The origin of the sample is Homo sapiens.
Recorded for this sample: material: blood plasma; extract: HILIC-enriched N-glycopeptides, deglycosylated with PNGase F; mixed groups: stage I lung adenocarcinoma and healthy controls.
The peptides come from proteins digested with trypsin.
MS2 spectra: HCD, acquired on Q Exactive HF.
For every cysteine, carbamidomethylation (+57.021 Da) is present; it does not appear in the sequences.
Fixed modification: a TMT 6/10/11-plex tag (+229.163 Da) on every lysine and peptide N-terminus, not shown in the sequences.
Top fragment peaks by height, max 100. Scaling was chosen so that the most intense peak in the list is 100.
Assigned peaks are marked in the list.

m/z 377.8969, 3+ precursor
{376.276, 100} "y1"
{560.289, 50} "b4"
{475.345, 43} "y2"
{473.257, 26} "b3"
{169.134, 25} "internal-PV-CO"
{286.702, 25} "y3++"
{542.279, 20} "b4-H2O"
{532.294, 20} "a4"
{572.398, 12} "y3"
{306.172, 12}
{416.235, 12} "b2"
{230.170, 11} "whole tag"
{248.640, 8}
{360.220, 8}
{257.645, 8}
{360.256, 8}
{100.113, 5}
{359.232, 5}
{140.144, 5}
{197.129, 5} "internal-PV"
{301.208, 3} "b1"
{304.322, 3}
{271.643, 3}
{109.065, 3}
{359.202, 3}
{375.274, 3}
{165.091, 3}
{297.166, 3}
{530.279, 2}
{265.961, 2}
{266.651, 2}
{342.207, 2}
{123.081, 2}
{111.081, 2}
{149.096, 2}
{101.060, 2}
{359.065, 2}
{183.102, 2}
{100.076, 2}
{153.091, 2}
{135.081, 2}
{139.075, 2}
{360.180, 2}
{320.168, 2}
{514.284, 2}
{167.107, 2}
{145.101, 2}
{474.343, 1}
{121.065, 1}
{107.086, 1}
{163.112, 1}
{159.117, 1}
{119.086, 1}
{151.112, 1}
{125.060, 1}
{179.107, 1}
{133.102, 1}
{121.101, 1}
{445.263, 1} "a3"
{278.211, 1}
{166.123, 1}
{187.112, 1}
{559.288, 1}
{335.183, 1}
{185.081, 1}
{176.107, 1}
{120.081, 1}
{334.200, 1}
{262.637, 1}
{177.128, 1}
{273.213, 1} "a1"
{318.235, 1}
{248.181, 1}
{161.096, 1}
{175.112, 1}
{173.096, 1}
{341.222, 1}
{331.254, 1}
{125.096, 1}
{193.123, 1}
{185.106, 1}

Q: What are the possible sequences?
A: ADGSPVK 0.95